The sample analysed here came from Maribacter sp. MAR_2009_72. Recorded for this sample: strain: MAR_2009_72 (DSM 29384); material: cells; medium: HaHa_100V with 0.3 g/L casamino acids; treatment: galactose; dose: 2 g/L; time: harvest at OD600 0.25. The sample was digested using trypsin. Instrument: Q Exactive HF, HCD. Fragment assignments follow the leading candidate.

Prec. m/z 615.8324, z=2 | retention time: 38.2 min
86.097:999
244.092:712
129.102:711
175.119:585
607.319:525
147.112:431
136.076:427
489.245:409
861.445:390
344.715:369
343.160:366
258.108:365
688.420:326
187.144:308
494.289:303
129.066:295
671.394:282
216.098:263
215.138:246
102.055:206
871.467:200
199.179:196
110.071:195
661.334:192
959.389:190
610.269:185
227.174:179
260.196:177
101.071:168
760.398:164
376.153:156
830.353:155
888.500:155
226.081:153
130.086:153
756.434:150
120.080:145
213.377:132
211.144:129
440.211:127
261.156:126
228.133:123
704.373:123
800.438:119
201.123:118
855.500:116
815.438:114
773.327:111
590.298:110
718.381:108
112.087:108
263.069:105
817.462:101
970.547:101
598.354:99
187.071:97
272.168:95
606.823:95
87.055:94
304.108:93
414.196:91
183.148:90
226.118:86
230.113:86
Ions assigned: 86.097 (imm L/I), 175.119 (y1+), 607.319 (p-NH3++), 101.071 (imm Q), 376.153 (b3+), 756.434 (y6+), 855.500 (y7+), 112.087 (imm R-NH3), 263.069 (b2+), 272.168 (y2+), 606.823 (p-H2O++)
Best hit: M(ox)DLVQDLKPR
Estimated confidence: 0.60
Could also be: GLDQLDLISEK [0.05]; other [0.35]
The fragments do not clearly separate these candidates.
Observed mass: 1229.650 Da
Probable co-eluting peptide: GAEITVATPMGGK/2 at m/z 616.32, with 129.066 (b2+), 147.112 (y1+), 258.108 (b3+), 261.156 (y3+), 489.245 (y5+), 590.298 (y6+), 661.334 (y7+), 760.398 (y8+), 861.445 (y9+)